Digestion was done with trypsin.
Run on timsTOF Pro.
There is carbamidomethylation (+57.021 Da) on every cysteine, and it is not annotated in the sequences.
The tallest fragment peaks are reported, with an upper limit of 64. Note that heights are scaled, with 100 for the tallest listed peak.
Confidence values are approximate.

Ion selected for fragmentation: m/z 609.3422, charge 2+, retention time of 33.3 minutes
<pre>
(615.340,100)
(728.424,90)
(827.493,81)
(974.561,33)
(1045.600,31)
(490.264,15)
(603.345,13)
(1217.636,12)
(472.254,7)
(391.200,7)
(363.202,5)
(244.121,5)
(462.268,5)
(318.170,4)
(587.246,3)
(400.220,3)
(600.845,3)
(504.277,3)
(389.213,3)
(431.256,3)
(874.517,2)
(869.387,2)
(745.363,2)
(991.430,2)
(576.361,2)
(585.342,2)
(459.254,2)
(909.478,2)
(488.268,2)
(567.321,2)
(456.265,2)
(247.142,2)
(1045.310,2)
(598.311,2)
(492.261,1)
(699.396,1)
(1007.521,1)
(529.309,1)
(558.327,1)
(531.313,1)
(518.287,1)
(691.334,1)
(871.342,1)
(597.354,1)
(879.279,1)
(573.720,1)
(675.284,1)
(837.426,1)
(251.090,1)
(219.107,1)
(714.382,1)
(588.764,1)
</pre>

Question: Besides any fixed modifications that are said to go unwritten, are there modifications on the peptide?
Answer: Nope.

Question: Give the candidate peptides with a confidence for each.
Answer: TAAFVIPTLER
Est. probability: 0.99

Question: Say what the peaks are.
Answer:
y(4): 518.29
y(5): 615.34
y(6): 728.42
y(7): 827.49
y(8): 974.56
y(9): 1045.60
b(4): 391.20
b(5): 490.26
b(6): 603.35
y(3)-NH3: 400.22
y(5)-NH3: 598.31
b(5)-H2O: 472.25
b(6)-H2O: 585.34
a(4): 363.20
a(5): 462.27
FV internal: 247.14
AAFV internal: 389.21

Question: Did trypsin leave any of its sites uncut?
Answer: Count: 0.

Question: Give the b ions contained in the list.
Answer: b4, b5 and b6.

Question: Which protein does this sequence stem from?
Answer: ATP-dependent RNA helicase DHH1 (PDIGIT_LOCUS11603, A0A9W4UM35), residues 100 to 110.

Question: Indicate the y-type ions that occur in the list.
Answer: y4, y5, y6, y7, y8 and y9.